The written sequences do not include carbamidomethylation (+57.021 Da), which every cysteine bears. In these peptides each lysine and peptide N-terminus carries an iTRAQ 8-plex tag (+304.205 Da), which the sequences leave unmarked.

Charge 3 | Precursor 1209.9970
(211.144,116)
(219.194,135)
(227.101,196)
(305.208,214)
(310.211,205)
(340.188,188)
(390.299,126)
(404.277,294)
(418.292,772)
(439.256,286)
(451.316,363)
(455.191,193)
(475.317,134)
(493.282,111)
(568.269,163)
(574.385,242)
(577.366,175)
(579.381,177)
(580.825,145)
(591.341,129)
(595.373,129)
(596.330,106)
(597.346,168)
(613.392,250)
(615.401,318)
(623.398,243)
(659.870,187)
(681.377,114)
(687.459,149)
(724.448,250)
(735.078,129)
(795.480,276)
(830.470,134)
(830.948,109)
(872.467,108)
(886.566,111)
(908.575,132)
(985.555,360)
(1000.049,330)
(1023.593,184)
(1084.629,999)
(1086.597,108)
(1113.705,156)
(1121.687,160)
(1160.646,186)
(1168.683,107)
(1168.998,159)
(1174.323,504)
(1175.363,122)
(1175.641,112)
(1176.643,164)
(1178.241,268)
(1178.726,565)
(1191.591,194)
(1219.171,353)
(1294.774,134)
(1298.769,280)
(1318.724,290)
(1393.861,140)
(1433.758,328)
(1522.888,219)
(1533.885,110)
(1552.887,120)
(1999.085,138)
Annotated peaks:
451.32: y1
623.40: y3
724.45: y4
795.48: y5
908.58: y6
1023.59: y7
1160.65: y8
580.83: y8^2
1318.72: y10
659.87: y10^2
1433.76: y11
830.47: y13^2
1999.09: y16
1000.05: y16^2
1219.17: y20^2
418.29: b1
390.30: a1
310.21: int. LVP
439.26: int. PIVE
681.38: int. PEILID
First choice: ICQESGLVPIVEPEILIDGTHDLATTAK 90%
PTMs: only the fixed ones | Formula: C146[13C]14H267N39[15N]2O51S | Monoisotopic mass: 3626.9691 Da | Mass error: +0.0 ppm | Matched intensity: 36% | Protein match: Fructose-bisphosphate aldolase (PTTT1_LOCUS32961, A0A8J9TRB0) | Species: Phaeodactylum tricornutum

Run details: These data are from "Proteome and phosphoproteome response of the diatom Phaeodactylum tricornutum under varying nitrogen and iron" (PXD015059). The specimen is from Phaeodactylum tricornutum. Conditions of this sample: material: cells. Digestion enzyme: trypsin. The mass spectrometer was LTQ Orbitrap Velos.